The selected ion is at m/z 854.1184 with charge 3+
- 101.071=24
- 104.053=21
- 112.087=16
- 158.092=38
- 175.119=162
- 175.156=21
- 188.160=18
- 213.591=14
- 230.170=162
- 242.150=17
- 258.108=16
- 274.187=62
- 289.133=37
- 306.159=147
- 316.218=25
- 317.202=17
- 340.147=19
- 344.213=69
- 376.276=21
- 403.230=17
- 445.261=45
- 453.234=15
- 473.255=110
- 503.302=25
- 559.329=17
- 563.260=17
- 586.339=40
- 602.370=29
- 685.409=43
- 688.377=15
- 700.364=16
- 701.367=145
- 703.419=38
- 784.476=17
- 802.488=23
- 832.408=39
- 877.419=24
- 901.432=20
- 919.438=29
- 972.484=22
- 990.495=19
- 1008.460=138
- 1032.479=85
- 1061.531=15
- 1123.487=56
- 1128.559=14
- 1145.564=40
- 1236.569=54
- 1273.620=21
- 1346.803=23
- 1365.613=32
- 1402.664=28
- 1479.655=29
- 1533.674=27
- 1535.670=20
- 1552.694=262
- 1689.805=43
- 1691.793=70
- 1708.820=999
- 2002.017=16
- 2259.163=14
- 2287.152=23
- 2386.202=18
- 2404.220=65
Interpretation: [TMT6plex]-SLETENSALQLQVTEREEVR (90%)
Modifications: a TMT 6/10/11-plex tag on the N-terminus
Molecular formula: C104[13C]4H183N30[15N]O40
Precursor mass error: -0.4 ppm
Bonds covered: 8 of 19
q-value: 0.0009
Observed mass: 2559.333 Da
Residues whose order the peaks leave open: L2-E3, T4-S7, L9-E15, R16-E17
Peak labels: 175.119 = y1, 274.187 = y2, 403.230 = y3, 688.377 = y5, 2002.017 = y17, 317.202 = b1, 559.329 = b3, 990.495 = b7, 1061.531 = b8, 2287.152 = b18, 158.092 = y1-NH3, 901.432 = y7-NH3, 1128.559 = y9-NH3, 972.484 = b7-H2O, 2259.163 = a18, 101.071 = immonium Q, 112.087 = immonium R-NH3, 230.170 = tag ion

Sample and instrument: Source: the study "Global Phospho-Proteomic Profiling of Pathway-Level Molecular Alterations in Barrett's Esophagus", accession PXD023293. Source organism: Homo sapiens. Conditions of this sample: material: esophageal biopsy; multiplexed: Barrett's esophagus, paired adjacent normal and non-Barrett's control biopsies. The proteins had been digested by trypsin. Data acquired on Q Exactive HF-X. Note that fragments of known charge are reported as if singly charged.